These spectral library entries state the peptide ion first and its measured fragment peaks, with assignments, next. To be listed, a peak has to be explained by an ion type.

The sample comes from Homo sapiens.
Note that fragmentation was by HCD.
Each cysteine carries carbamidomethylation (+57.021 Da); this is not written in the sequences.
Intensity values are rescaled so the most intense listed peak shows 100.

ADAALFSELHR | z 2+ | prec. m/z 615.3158
110.071[2] imm H
120.080[5] imm F
143.082[3] internal AA
159.076[4] a2
175.119[15] y1
187.071[20] b2
230.113[3] a3
240.097[2] b3-H2O
256.165[5] internal AAL
258.108[61] b3
295.153[1] y2-NH3
301.151[9] a4
311.135[4] b4-H2O
312.177[7] y2
329.145[28] b4
371.193[5] internal DAAL
394.705[3] y6 2+
414.235[7] a5
425.261[13] y3
442.230[8] b5
451.248[4] y7 2+
486.764[6] y8 2+
522.285[5] y9 2+
554.302[7] y4
624.309[1] y5-NH3
641.336[51] y5
770.389[4] y6-H2O
771.383[6] y6-NH3
788.403[100] y6
884.459[4] y7-NH3
901.487[46] y7
972.527[14] y8
1043.564[6] y9
Confidence in the match: 0.99

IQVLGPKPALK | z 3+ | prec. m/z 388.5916
129.103[40] y1-H2O
130.087[33] y1-NH3
147.114[41] y1
169.098[10] internal PA
185.166[27] internal VL-CO
200.141[44] internal QV-CO
213.162[7] internal VL
225.125[11] b2-NH3
226.157[21] internal PK
228.136[21] internal QV
242.152[29] b2
260.199[13] y2
282.184[14] internal PAL
283.179[15] internal GPK
323.211[7] b3-H2O
324.194[8] b3-NH3
327.224[9] y6 2+
331.238[4] y3
341.221[14] b3
355.734[40] y7 2+
380.231[4] internal GPKP
394.249[4] internal PKPA
396.263[5] internal LGPK
410.279[7] y4-H2O
412.277[40] y8 2+
428.291[58] y4
461.811[34] y9 2+
507.333[8] internal PKPAL
517.331[100] y10-NH3 2+
525.843[22] y10 2+
556.387[5] y5
653.440[22] y6
710.462[71] y7
823.547[59] y8
904.568[4] b9
922.611[4] y9
Confidence in the match: 0.99

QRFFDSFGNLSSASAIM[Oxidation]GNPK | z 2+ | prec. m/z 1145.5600
244.165[28] y2
267.148[32] internal FF-CO
295.143[17] internal FF
319.138[4] internal FGN
332.122[6] internal FDS-H2O
350.136[6] internal FDS
410.172[18] internal FFD
415.232[22] y4
497.207[15] internal FFDS
562.266[21] y5
598.270[5] b10-NH3 2+
675.345[16] y6
746.392[15] y7
833.419[24] y8
904.454[23] y9
911.399[8] b7-NH3
928.418[7] b7
929.421[9] b17-H2O 2+
991.488[37] y10
1014.515[18] y11-CH4SO
1078.521[100] y11
1191.612[35] y12
1298.679[14] y14-CH4SO
1305.655[8] y13
1362.667[36] y14
Confidence in the match: 0.90

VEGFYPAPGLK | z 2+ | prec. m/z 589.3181
147.113[11] y1
155.082[7] internal PG
169.097[4] internal PA
187.071[5] internal EG
201.123[65] a2
229.118[51] b2
268.165[11] internal PGL
286.139[25] b3
334.140[8] internal EGF
368.158[5] internal GFY
396.260[5] y4-H2O
405.216[15] a4
414.271[89] y4
433.208[5] b4
485.310[9] y5
582.360[100] y6
745.424[47] y7
892.493[11] y8
949.514[83] y9
1060.549[5] y10-H2O
1078.556[17] y10
Confidence in the match: 0.99